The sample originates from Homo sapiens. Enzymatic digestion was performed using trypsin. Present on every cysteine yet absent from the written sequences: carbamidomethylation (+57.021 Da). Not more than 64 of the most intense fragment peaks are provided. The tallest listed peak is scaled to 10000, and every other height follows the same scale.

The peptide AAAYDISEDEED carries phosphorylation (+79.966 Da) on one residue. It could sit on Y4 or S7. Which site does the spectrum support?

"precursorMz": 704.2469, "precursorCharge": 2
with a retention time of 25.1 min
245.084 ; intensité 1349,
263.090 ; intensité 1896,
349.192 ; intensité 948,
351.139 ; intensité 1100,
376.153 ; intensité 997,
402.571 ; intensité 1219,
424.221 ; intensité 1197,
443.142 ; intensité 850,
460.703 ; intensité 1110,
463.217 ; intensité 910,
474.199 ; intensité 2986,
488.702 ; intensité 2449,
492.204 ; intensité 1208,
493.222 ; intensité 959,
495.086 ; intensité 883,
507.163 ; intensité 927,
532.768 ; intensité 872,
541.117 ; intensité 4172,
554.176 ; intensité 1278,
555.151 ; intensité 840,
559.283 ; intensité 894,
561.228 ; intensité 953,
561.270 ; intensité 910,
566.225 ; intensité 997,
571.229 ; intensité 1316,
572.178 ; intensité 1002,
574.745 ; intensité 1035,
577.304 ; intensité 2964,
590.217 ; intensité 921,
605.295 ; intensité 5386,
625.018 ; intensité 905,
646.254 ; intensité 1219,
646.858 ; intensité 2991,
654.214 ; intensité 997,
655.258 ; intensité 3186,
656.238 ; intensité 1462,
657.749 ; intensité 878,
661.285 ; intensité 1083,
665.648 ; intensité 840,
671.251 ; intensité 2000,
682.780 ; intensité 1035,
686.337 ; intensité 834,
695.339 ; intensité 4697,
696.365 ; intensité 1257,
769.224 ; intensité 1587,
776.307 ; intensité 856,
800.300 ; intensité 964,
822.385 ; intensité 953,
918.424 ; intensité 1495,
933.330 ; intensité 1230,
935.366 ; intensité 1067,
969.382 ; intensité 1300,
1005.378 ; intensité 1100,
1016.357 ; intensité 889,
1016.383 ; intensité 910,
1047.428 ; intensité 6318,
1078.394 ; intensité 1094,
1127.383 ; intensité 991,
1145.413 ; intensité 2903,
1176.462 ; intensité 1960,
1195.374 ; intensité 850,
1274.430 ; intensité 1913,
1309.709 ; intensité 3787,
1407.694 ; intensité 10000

S7 is the modified position, so the peptide reads AAAYDIS[+79.9663]EDEED. Ion(s) b5 at 492.204 and b6 at 605.295: match for S7, no match for Y4.

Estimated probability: 90%
Other candidates: AAAY[+79.9663]DISEDEED [5%]
Peak assignments (top candidate): 263.090 [y2]; 463.217 [internal AYDI]; 474.199 [b5-H2O]; 492.204 [b5]; 507.163 [y4]; 541.117 [internal S[+79.9663]EDE]; 577.304 [a6]; 605.295 [b6]; 655.258 [p-H3PO4^2]; 933.330 [y8-H3PO4]; 1016.357 [b9]; 1047.428 [b10-H3PO4]; 1127.383 [b10-H2O]; 1145.413 [b10]; 1176.462 [b11-H3PO4]; 1274.430 [b11]